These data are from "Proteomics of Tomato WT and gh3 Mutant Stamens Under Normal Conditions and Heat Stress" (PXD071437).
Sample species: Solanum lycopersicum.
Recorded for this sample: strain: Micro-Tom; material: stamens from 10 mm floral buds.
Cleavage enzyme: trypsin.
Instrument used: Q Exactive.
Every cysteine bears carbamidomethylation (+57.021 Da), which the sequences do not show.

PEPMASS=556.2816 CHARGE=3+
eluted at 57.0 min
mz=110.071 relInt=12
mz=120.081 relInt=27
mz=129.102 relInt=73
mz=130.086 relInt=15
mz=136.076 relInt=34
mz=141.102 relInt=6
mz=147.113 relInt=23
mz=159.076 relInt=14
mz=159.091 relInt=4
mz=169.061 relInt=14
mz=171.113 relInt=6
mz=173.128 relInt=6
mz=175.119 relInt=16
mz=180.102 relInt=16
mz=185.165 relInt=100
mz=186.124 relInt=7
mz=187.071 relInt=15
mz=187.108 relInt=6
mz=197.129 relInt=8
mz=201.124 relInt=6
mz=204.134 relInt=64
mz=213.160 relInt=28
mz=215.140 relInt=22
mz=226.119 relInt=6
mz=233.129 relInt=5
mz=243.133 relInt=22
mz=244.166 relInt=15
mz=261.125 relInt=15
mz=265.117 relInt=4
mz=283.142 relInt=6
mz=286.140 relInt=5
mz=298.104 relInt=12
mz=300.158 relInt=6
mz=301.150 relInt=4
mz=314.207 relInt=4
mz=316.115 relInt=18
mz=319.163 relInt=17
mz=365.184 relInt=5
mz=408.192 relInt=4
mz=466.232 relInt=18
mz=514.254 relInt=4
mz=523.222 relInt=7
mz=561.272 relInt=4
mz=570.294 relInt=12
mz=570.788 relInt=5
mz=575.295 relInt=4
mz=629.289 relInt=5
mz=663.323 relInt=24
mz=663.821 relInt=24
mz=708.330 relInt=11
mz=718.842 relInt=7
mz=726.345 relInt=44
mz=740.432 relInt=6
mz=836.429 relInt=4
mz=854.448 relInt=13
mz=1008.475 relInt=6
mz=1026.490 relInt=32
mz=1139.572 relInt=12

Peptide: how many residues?
15 amino acid residues.

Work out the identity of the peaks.
a2 (185.165), y1-H2O (129.102), y2 (204.134), y6 (726.345), immonium Y (136.076), y9 (1026.490), b2 (213.160), immonium F (120.081), y12^2+ 13C (663.821), y12^2+ (663.323), y1 (147.113), LE-CO internal (215.140), LE internal (243.133), y4 (466.232), EGE internal (316.115), y3 (319.163), PY internal (261.125), EG internal (187.071), y1-NH3 (130.086), EG-H2O internal (169.061), EG-CO internal (159.076), y7 (854.448), y10 (1139.572), EGE-H2O internal (298.104), y10^2+ (570.294), y6-H2O (708.330), y13-H2O^2+ (718.842), y2-H2O (186.124), PYFD internal (523.222), LEG internal (300.158), LG internal (171.113), y9-H2O (1008.475), y2-NH3 (187.108), PY-CO internal (233.129), y5 (629.289), LGD internal (286.140), y3-H2O (301.150), y7-H2O (836.429), a3 (314.207), PYF internal (408.192)

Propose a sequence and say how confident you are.
VLEGELGDKPYFDGK
Confidence: near certain

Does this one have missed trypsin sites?
Count: 0.

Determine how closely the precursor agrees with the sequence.
We calculate m/z 556.2823, so the error is -1.2 ppm.

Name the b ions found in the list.
b2.

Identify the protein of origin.
glutathione transferase (A0A3Q7HGQ5), residues 324 to 338; number of other genes with the same peptide: 1.